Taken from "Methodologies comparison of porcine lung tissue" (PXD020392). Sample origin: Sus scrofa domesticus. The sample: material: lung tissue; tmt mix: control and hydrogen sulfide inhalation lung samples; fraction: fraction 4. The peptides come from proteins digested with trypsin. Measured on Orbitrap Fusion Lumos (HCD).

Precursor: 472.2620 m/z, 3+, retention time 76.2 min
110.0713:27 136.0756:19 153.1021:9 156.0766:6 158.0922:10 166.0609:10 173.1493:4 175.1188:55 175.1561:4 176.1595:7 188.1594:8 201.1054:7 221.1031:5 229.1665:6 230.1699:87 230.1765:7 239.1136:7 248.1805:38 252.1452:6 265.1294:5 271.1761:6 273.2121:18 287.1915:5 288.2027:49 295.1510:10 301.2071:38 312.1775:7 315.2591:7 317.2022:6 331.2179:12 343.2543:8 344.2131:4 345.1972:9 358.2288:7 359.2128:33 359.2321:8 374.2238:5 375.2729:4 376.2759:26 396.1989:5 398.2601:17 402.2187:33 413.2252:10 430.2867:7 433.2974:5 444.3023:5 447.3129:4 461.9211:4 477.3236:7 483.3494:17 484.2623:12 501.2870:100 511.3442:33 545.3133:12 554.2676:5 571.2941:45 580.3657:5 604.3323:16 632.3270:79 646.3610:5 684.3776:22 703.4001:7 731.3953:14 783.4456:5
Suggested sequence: [TMT6plex]-DGVMVLSATHR
How sure: very strong, 99%
Modifications: a TMT 6/10/11-plex tag on the N-terminus; Molecular formula: C57[13C]4H104N17[15N]O18S; Calculated monoisotopic mass: 1413.7601 Da; Mass error: +2.9 ppm; Matched intensity: 55%; Cleavages seen: 10 of 10; Taxon: Sus scrofa; Measured neutral mass: 1413.764 Da
Peak labels:
y1 +R	175.1188
y2 +H	312.1775
y3 +T	413.2252
y4 +A	484.2623
y5 +S	571.2941
y6 +L	684.3776
y7 +V	783.4456
b1 +[TMT6plex]-D	345.1972
b2 +G	402.2187
b3 +V	501.2870
b4 +M	632.3270
b5 +V	731.3953
y1-NH3	158.0922
y2-NH3	295.1510
y3-NH3	396.1989
y5-NH3	554.2676
a1	317.2022
a2	374.2238
a4	604.3323
a5	703.4001
internal TH-H2O	221.1031
internal TH	239.1136
immonium H	110.0713
cleaved tag	230.1699